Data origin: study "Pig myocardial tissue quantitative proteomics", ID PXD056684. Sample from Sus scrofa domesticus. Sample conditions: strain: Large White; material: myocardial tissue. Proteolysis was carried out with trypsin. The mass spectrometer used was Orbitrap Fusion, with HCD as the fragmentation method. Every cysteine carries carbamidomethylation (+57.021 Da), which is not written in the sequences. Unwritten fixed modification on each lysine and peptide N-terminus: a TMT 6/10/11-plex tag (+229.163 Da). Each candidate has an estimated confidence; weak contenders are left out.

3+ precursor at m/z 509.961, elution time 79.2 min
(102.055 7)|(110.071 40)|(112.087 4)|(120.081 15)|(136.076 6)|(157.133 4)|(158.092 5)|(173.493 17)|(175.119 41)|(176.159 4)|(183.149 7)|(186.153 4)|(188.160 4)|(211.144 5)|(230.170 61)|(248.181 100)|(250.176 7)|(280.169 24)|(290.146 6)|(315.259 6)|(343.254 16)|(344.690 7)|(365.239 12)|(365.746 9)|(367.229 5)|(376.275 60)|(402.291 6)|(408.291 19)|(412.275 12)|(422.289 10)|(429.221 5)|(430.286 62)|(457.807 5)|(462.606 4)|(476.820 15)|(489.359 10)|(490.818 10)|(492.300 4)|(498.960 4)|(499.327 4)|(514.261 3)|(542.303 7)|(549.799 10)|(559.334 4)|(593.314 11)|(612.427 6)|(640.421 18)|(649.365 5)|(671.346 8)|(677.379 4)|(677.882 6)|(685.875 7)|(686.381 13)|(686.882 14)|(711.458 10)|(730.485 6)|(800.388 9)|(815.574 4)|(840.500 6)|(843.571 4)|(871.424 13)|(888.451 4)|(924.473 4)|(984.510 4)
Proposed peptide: LSPLAEELRDR
Confidence: firm, 99%
Next best: -
Modified residues: only the fixed ones
Elemental formula: C63[13C]4H115N18[15N]O21
Monoisotopic mass: 1526.8619 Da
Cleavages seen: 8 of 10
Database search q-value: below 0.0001
Order taken from the database: P3-L4, L8-R9
Explained peaks: {"immonium E": 102.055, "immonium R-NH3": 112.087, "y1-NH3": 158.092, "y1": 175.119, "tag ion": 230.170, "y4^2+": 280.169, "y2": 290.146, "a1": 315.259, "b1": 343.254, "y5^2+": 344.690, "a2": 402.291, "b2-H2O": 412.275, "y3-NH3": 429.221, "b2": 430.286, "int. ELRD": 514.261, "y4-NH3": 542.303, "y9^2+": 549.799, "y4": 559.334, "y10^2+": 593.314, "a4": 612.427, "b4": 640.421, "y5-NH3": 671.346, "b10^2+": 677.379, "b10^2+ M+1": 677.882, "b5": 711.458, "y6-NH3": 800.388, "b6": 840.500, "y7-NH3": 871.424, "y7": 888.451, "y8-NH3": 984.510}